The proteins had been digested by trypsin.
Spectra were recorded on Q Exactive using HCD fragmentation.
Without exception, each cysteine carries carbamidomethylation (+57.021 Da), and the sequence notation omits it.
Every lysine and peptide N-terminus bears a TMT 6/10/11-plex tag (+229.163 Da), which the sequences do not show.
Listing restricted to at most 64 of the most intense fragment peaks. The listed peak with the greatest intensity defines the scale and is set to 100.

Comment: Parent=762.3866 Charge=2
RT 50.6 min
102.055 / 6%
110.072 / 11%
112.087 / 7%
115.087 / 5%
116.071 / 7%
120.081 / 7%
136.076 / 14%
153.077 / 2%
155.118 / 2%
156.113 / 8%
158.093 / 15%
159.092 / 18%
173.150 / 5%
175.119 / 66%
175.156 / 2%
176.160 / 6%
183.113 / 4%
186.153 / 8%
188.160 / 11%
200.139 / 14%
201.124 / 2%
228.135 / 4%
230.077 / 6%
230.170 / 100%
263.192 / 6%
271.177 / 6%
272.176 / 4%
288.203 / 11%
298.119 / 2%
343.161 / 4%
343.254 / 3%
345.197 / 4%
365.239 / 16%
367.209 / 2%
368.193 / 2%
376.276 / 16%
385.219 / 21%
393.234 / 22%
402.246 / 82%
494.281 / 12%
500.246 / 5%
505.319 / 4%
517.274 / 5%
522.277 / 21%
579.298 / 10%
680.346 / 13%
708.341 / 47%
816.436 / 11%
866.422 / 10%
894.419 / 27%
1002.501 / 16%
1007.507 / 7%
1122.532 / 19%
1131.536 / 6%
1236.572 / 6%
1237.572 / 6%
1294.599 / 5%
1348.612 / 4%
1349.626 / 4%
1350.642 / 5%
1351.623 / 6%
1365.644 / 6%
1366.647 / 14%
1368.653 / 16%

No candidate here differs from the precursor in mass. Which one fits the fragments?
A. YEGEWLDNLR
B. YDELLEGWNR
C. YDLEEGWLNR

A (YEGEWLDNLR). Matched ions (b and y): 15 for A, 3 for B and 5 for C.

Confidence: confident
Peak annotations:
102.055 imm E
112.087 imm R-NH3
136.076 imm Y
158.093 y(1)-NH3+
159.092 imm W
175.119 y(1)+
200.139 int. NL-CO
228.135 int. NL
230.077 int. DN
230.170 tag ion
271.177 y(2)-NH3+
288.203 y(2)+
343.161 int. LDN
365.239 a(1)+
385.219 y(3)-NH3+
393.234 b(1)+
402.246 y(3)+
494.281 a(2)+
500.246 y(4)-NH3+
517.274 y(4)+
522.277 b(2)+
579.298 b(3)+
680.346 a(4)+
708.341 b(4)+
816.436 y(6)+
866.422 a(5)+
894.419 b(5)+
1002.501 y(8)+
1007.507 b(6)+
1122.532 b(7)+
1131.536 y(9)+
1236.572 b(8)+
1237.572 b(8)+ isotope